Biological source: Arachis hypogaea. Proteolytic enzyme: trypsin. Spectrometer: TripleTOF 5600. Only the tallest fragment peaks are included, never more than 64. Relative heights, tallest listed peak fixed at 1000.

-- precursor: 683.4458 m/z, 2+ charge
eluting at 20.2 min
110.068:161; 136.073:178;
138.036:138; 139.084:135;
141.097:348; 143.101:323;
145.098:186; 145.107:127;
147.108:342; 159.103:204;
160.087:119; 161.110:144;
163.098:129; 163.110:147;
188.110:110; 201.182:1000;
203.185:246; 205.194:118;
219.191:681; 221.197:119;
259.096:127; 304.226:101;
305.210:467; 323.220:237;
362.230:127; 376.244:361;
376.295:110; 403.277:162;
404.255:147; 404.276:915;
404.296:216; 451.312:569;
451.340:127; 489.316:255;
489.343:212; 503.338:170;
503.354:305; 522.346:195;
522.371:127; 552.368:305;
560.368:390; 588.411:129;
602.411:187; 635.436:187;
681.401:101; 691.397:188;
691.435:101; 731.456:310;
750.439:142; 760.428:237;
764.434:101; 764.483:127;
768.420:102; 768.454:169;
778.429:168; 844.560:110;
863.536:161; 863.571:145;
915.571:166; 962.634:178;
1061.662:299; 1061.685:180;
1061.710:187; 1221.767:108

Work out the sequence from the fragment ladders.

The precursor ion (m/z 683.4458, charge 2+) has a neutral mass of 1364.877 Da.

y ladder (C-terminus first), start = water + proton (19.018):
y1 451.312: +432.294 = K(+304.21)
y2 522.346: +71.034 = A
y3 635.436: +113.090 = L/I
y4 764.483: +129.047 = E
y5 863.536: +99.053 = V
MH+ - last y ion: 502.35 = maybe V + V, after taking off the terminal +304.21

b series, read from the N-terminus, beginning at a proton (1.007):
b1 404.276: +403.269 = V with the terminal +304.21
b2 503.354: +99.078 = V
b3 602.411: +99.057 = V
b4 731.456: +129.045 = E
b6 915.571: +184.115 = a gap that may be A + L/I (this step gives no order)
What remains between the final b ion and the whole peptide (MH+, less water)? 432.30 = K(+304.21)

matched_peptide = [iTRAQ8plex]-VVVELAK[iTRAQ8plex]; calculated_mass = 1364.885 Da. Telling L from I takes more than these masses.

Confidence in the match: 0.98
Labelled peaks: 451.31 is y(1) | 522.35 is y(2) | 635.44 is y(3) | 764.48 is y(4) | 863.54 is y(5) | 962.63 is y(6) | 404.28 is b(1) | 503.35 is b(2) | 602.41 is b(3) | 731.46 is b(4) | 844.56 is b(5) | 915.57 is b(6) | 305.21 is cleaved tag